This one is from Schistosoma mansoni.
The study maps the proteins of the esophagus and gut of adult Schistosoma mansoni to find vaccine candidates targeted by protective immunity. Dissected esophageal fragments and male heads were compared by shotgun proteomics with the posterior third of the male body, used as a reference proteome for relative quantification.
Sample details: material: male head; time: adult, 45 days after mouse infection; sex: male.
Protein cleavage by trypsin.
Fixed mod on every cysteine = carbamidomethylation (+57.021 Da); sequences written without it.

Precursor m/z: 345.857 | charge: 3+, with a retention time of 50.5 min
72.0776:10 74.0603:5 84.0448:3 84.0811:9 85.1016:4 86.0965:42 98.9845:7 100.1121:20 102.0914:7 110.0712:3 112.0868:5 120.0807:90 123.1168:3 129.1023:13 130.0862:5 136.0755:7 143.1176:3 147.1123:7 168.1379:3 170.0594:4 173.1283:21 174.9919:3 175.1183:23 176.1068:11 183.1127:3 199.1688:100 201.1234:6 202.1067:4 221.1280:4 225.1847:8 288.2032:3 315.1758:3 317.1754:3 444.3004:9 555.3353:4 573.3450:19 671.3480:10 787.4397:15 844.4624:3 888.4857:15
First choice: FTVDELRR - 99%
Mods: none; Intensity explained: 53%; Cleavages seen: 5 of 7; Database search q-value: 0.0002; From protein: Tr-type G domain-containing protein (A0A5K4F8X9)
What each peak is: {"immonium T": 74.0603, "immonium E-H2O": 84.0448, "immonium L/I": 86.0965, "immonium R-NH3": 112.0868, "immonium F": 120.0807, "internal-TV-CO": 173.1283, "y1": 175.1183, "internal-TV-H2O": 183.1127, "internal-TV": 201.1234, "a2": 221.1280, "y3": 444.3004, "y4-H2O": 555.3353, "y4": 573.3450, "y5-NH3": 671.3480, "y6": 787.4397, "y7": 888.4857}